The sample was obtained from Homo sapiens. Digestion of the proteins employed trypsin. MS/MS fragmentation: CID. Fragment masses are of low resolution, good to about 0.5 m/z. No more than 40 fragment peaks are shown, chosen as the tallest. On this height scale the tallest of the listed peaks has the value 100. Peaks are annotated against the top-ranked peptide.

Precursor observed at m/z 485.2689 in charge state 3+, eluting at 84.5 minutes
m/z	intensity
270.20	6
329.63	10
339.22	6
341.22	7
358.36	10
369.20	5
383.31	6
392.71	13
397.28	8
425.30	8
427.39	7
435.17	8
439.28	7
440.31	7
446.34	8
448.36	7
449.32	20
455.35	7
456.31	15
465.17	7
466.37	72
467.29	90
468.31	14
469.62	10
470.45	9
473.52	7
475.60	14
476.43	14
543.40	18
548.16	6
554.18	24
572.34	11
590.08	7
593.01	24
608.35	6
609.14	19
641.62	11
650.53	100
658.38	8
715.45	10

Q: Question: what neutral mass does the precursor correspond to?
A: Taking the proton mass 1.00728 off the m/z and then multiplying by 3 gives 1452.785 Da.

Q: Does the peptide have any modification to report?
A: No reportable modification.

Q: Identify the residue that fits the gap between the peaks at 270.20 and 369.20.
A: The spacing of 99.00 matches valine (V), whose residue mass is 99.07.

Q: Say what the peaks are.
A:
mz,ion
446.34,y_4
658.38,y_6 +PD
715.45,y_7 +G
358.36,y_7^2
593.01,y_11^2
650.53,y_12^2 +D
466.37,y_13^3 +P
270.20,b_3 +GPD
369.20,b_4 +V
554.18,b_11^2
341.22,a_4
543.40,y_10^2 or y_5-18

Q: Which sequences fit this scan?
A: GPDVKLEGPDVSLK
Posterior probability: 0.99
Other candidates: none found